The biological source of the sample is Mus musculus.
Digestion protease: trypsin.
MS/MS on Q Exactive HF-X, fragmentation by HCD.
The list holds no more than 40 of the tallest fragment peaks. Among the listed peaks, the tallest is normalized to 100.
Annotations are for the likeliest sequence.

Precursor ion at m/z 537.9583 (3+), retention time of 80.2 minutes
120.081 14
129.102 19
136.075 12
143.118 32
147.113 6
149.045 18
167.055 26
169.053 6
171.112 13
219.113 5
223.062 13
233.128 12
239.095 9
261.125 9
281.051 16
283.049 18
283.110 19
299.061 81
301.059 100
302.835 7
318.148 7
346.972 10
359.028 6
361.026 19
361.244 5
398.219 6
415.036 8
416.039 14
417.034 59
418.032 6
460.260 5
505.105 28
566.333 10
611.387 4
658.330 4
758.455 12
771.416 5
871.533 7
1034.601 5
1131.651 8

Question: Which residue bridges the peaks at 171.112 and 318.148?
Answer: The separation is 147.036, consistent with methionine (M) with oxidation at residue mass 147.035.

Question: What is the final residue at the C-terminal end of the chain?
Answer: Lysine, written K.

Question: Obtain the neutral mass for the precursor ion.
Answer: 1610.853 Da, the result of (m/z minus 1.00728) times 3.

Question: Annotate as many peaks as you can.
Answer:
- y1 +K, 147.113
- y3 +LT, 361.244
- y5 +HI, 611.387
- y6 +F, 758.455
- y7 +I, 871.533
- y8 +Y, 1034.601
- y9 +P, 1131.651
- y9^2, 566.333
- b2 +GL, 171.112
- b3 +M[Oxidation], 318.148
- y1-H2O, 129.102
- a2, 143.118
- IFH internal, 398.219
- PYIFH internal, 658.330
- PYIFHI internal, 771.416
- Imm-F, 120.081
- Imm-Y, 136.075

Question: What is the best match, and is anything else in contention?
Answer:
- GLM[Oxidation]YPYIFHILTK	firm

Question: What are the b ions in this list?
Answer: b2 and b3.

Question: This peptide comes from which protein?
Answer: Constitutive coactivator of PPAR-gamma-like protein 1 (FAM120A, Q6A0A9), residues 564 to 576.